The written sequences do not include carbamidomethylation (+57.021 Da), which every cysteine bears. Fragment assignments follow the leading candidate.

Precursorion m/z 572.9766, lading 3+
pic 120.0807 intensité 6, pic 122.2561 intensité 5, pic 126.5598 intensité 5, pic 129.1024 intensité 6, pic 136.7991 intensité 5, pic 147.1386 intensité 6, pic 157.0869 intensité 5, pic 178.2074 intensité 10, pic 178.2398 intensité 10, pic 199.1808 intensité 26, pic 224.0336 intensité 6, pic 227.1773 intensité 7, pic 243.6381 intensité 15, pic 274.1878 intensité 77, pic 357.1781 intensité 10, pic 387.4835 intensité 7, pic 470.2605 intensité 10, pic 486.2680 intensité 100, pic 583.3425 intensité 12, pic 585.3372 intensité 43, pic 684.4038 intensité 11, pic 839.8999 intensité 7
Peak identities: {"y4": 486.27, "y2": 274.19, "y5": 585.34, "a2": 199.18, "y4²⁺": 243.64, "b5": 583.34, "y6": 684.40, "int. INE": 357.18, "b4": 470.26, "b2": 227.18, "imm(F)": 120.08}
First choice: LINEIFSDTVVPDVR
Probability: 99%
Chemical formula: C77H125N19O25
Calculated mass: 1715.9094 Da
Error: -0.8 ppm
Explained intensity: 81%
Backbone bonds with an ion: 7 of 14
Neutral mass: 1715.908 Da
Order not fixed by the main ion series: N3-E4, F6-T9, P12-D13, V14-R15

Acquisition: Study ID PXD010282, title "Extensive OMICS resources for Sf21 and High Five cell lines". Species listed for the study: Spodoptera frugiperda and Trichoplusia ni. Recorded for this sample: strain: High Five; material: cells; extract: tryptic peptides, high pH reversed-phase prefractionated; method: MaxQuant Andromeda peak list, HCD FTMS. Proteins were cut into peptides with trypsin. Where isotope peaks gave a fragment's charge, it was converted to its singly charged m/z.